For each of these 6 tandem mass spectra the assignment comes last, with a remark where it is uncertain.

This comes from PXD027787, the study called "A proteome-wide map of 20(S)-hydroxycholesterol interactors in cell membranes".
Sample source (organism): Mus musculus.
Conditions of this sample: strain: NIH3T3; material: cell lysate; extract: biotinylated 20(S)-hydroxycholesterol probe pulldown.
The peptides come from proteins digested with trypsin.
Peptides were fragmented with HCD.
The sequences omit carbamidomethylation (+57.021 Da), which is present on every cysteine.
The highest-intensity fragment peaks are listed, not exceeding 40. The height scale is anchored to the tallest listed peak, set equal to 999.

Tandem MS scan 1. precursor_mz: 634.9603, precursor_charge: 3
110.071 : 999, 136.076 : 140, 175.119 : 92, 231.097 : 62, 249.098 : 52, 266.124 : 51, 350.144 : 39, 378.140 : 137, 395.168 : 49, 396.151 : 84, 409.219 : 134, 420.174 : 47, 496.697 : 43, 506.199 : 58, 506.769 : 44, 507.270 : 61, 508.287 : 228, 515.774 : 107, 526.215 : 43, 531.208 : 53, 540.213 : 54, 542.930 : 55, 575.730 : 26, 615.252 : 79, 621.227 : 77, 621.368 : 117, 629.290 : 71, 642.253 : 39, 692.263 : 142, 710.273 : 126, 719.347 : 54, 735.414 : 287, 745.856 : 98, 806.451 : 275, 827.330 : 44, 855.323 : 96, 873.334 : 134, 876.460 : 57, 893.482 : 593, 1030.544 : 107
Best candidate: EEHQDAYHSANLVFSR (prob. 0.99)
Elemental formula: C82H119N25O28
Protein: Alpha-2-macroglobulin (A2M, Q7SIH1)
Order not fixed by the main ion series: E1-H3, Q4-A6, F14-S15
Peak assignments:
* 175.119 = y1
* 409.219 = y3
* 508.287 = y4
* 621.368 = y5
* 735.414 = y6
* 806.451 = y7
* 893.482 = y8
* 1030.544 = y9
* 515.774 = y9++
* 396.151 = b3
* 710.273 = b6
* 873.334 = b7
* 876.460 = y8-NH3
* 506.769 = y9-H2O++
* 745.856 = y13-NH3++
* 378.140 = b3-H2O
* 506.199 = b4-H2O
* 621.227 = b5-H2O
* 692.263 = b6-H2O
* 855.323 = b7-H2O
* 496.697 = b8-H2O++
* 540.213 = b9-H2O++
* 575.730 = b10-H2O++
* 231.097 = a2
* 629.290 = precursor-NH3+++
* 266.124 = internal-HQ
* 395.168 = internal-EHQ
* 110.071 = Imm-H
* 136.076 = Imm-Y

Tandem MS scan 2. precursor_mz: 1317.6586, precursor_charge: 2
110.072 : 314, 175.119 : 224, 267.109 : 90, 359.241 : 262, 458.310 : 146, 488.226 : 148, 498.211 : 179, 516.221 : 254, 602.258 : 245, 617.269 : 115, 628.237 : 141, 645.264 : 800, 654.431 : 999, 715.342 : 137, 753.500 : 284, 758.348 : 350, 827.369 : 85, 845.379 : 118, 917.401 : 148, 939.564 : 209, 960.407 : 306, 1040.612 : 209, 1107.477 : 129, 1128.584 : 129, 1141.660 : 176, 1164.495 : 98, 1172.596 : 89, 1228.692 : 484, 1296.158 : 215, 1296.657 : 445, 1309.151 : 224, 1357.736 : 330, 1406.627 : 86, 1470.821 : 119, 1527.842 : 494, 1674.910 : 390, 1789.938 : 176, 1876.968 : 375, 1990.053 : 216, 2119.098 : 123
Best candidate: (carb)-TFSHELSDFGLESTTGEVPVVAIR (prob. 0.90)
Elemental formula: C116H180N30O40
Protein: Protein disulfide-isomerase A3 (Pdia3, P27773)
Order not fixed by the main ion series: T1-S3, G16-E17, P19-V20, A22-I23
Peak assignments:
* 175.119 = y1
* 359.241 = y3
* 458.310 = y4
* 654.431 = y6
* 753.500 = y7
* 939.564 = y9
* 1040.612 = y10
* 1141.660 = y11
* 1228.692 = y12
* 1357.736 = y13
* 1470.821 = y14
* 1527.842 = y15
* 1674.910 = y16
* 1789.938 = y17
* 1876.968 = y18
* 1990.053 = y19
* 2119.098 = y20
* 1128.584 = y21++
* 516.221 = b4
* 645.264 = b5
* 758.348 = b6
* 845.379 = b7
* 960.407 = b8
* 1107.477 = b9
* 1164.495 = b10
* 1406.627 = b12
* 498.211 = b4-H2O
* 827.369 = b7-H2O
* 488.226 = a4
* 617.269 = a5
* 1309.151 = precursor-NH3++
* 267.109 = internal-HE
* 110.072 = Imm-H

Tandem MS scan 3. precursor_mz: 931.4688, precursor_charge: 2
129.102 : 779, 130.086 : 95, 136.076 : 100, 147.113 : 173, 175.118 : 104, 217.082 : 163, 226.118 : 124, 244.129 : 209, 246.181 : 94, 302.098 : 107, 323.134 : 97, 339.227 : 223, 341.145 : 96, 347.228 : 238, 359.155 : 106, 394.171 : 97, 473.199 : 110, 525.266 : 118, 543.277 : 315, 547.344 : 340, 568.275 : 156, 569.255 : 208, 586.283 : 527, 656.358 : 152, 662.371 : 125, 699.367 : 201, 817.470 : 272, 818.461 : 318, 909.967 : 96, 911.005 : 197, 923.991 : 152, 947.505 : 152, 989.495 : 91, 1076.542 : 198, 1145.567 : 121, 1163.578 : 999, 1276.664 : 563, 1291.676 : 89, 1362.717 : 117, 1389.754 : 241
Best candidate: (carb)-ADDKLISEEGVDSLTVK (prob. 0.85)
Elemental formula: C78H132N20O32
Protein: Mitochondrial proton/calcium exchanger protein (Letm1, Q9Z2I0)
Order not fixed by the main ion series: A1-K4, G10-V11, S13-L14
Peak assignments:
* 147.113 = y1
* 246.181 = y2
* 347.228 = y3
* 547.344 = y5
* 662.371 = y6
* 818.461 = y8
* 947.505 = y9
* 1076.542 = y10
* 1163.578 = y11
* 1276.664 = y12
* 1389.754 = y13
* 473.199 = b4
* 586.283 = b5
* 699.367 = b6
* 129.102 = y1-H2O
* 130.086 = y1-NH3
* 1145.567 = y11-H2O
* 568.275 = b5-H2O
* 569.255 = b5-NH3
* 217.082 = internal-SE
* 244.129 = internal-DK
* 359.155 = internal-DDK

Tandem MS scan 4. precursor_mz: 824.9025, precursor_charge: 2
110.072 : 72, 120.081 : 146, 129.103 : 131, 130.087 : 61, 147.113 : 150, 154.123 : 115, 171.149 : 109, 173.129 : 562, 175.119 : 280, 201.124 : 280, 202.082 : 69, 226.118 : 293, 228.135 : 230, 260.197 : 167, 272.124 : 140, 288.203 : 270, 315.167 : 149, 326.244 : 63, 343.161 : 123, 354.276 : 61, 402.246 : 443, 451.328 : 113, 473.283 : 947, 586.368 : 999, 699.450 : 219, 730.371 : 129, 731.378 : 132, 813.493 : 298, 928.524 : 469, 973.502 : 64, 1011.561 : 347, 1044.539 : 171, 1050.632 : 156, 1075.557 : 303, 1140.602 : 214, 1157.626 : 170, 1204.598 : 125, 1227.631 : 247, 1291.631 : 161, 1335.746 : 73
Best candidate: (carb)-SLNSEM(ox)DNILANLR (prob. 0.80)
Peak assignments:
* 175.119 = y1
* 288.203 = y2
* 402.246 = y3
* 473.283 = y4
* 586.368 = y5
* 699.450 = y6
* 813.493 = y7
* 928.524 = y8
* 1075.557 = y9
* 1204.598 = y10
* 1291.631 = y11
* 1011.561 = y9-CH4SO
* 1140.602 = y10-CH4SO
* 1227.631 = y11-CH4SO
* 226.118 = b2-H2O
* 202.082 = internal-NS
* 228.135 = internal-LN
* 315.167 = internal-LNS
* 343.161 = internal-DNI

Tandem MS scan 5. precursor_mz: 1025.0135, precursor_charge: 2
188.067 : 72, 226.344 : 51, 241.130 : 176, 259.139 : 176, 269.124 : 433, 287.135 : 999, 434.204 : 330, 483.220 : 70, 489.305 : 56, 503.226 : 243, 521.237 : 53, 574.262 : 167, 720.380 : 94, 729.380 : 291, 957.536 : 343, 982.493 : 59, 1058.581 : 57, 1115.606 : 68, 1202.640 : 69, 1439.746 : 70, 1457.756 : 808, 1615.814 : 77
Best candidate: (carb)-GSVFSAPSASGTPNKETAGLK (prob. 0.90)
Elemental formula: C87H141N25O32
Protein: Caldesmon 1 (Cald1, E9QA15)
Order not fixed by the main ion series: G1-S2, P7-A9, P13-E16, T17-K21
Peak assignments:
* 489.305 = y5
* 957.536 = y9
* 1058.581 = y10
* 1115.606 = y11
* 1202.640 = y12
* 1457.756 = y15
* 729.380 = y15++
* 1615.814 = y17
* 188.067 = b2
* 287.135 = b3
* 434.204 = b4
* 521.237 = b5
* 1439.746 = y15-H2O
* 720.380 = y15-H2O++
* 269.124 = b3-H2O
* 503.226 = b5-H2O
* 574.262 = b6-H2O
* 259.139 = a3

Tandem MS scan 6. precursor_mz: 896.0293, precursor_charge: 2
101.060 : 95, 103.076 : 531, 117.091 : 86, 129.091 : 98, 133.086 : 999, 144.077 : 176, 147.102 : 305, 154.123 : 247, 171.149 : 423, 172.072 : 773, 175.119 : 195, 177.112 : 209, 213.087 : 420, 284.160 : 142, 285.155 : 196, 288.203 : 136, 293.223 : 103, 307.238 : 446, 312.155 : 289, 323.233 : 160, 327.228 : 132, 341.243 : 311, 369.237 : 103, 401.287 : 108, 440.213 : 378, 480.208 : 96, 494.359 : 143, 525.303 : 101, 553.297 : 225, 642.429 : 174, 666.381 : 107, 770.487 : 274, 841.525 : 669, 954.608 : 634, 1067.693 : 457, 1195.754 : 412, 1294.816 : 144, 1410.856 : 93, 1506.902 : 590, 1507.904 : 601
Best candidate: (carb)-QLPDVQLLAQQLLLR (prob. 0.90)
Elemental formula: C80H139N23O23
Protein: Prostaglandin G/H synthase 1 (Ptgs1, P22437)
Order not fixed by the main ion series: P3-D4, Q11-L12
Peak assignments:
* 175.119 = y1
* 288.203 = y2
* 401.287 = y3
* 642.429 = y5
* 770.487 = y6
* 841.525 = y7
* 954.608 = y8
* 1067.693 = y9
* 1195.754 = y10
* 1294.816 = y11
* 1506.902 = y13
* 172.072 = b1
* 285.155 = b2
* 480.208 = b4-NH3
* 144.077 = a1
* 213.087 = internal-PD
* 312.155 = internal-PDV
* 440.213 = internal-PDVQ
* 553.297 = internal-PDVQL
* 666.381 = internal-PDVQLL
* 1507.904 = y13 iso1